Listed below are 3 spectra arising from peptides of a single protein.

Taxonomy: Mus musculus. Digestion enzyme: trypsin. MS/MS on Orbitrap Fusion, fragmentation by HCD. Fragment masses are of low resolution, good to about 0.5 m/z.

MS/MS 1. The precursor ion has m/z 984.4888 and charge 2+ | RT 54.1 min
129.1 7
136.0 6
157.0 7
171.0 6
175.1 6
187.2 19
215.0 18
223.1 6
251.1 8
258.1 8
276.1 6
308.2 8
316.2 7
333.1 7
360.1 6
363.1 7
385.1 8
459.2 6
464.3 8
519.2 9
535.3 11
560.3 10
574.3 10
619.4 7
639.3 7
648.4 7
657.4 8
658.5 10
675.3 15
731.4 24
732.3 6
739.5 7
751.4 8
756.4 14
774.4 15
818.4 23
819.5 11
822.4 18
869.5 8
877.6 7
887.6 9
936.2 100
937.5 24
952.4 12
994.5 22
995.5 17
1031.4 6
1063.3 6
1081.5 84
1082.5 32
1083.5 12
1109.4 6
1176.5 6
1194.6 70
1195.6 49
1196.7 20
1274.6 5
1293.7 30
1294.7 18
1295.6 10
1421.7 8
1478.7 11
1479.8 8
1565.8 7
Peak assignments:
175.1: y1
276.1: y2
363.1: y3
464.3: y4
535.3: y5
648.4: y6
751.4: y7
822.4: y8
937.5: y9
994.5: y10
1081.5: y11
1194.6: y12
1293.7: y13
1421.7: y14
1478.7: y15
1565.8: y16
877.6: y18++
215.0: b2
316.2: b3
675.3: b7
774.4: b8
887.6: b9
258.1: y2-H2O
1176.5: y12-H2O
385.1: b4-H2O
657.4: b7-H2O
756.4: b8-H2O
869.5: b9-H2O
187.2: a2
519.2: a6
995.5: y10 M+1
1082.5: y11 M+1
1195.6: y12 M+1
1294.7: y13 M+1
1479.8: y15 M+1
Proposed peptides:
* TLTSSGQVISGDACIATSTR, probability 99%

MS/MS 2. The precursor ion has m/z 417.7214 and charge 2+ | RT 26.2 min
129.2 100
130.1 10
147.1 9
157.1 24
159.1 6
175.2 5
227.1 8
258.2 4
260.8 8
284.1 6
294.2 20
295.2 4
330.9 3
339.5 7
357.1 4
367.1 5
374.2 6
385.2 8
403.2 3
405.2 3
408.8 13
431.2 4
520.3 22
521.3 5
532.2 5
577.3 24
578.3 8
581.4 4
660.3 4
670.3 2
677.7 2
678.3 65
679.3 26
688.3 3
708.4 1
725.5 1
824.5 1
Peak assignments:
147.1: y1
294.2: y2
520.3: y4
260.8: y4++
577.3: y5
678.3: y6
157.1: b2
258.2: b3
688.3: b7
405.2: y3-H2O
670.3: b7-H2O
129.2: a2
408.8: p-H2O++
521.3: y4 M+1
578.3: y5 M+1
679.3: y6 M+1
Proposed peptides:
* GVTGPEFK, probability 99%

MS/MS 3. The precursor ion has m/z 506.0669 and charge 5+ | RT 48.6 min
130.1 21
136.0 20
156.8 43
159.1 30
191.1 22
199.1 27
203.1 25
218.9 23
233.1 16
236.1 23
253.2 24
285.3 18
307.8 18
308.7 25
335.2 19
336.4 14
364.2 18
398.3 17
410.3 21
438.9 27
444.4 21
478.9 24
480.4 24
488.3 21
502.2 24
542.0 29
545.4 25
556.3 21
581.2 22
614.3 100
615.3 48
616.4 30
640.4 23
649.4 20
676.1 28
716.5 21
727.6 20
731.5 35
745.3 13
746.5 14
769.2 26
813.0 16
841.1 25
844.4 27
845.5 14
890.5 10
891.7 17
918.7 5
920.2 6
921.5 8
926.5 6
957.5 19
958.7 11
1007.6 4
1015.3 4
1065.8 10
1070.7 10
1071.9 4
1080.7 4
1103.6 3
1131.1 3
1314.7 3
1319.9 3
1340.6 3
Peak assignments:
545.4: y4
616.4: y5
308.7: y5++
731.5: y6
844.4: y7
957.5: y8
1070.7: y9
769.2: y13++
542.0: y14+++
841.1: y15++
891.7: y16++
398.3: b3
614.3: b5
307.8: b5++
745.3: b6
130.1: y1-NH3
716.5: y12-H2O++
253.2: b2-NH3
615.3: b5 M+1
845.5: y7 M+1
958.7: y8 M+1
1071.9: y9 M+1
Proposed peptides:
* LRQTDMTGSSQNHLLLDALREK, probability 99%

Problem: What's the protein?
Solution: Kinesin-like protein KIF21B (Kif21b, Q9QXL1).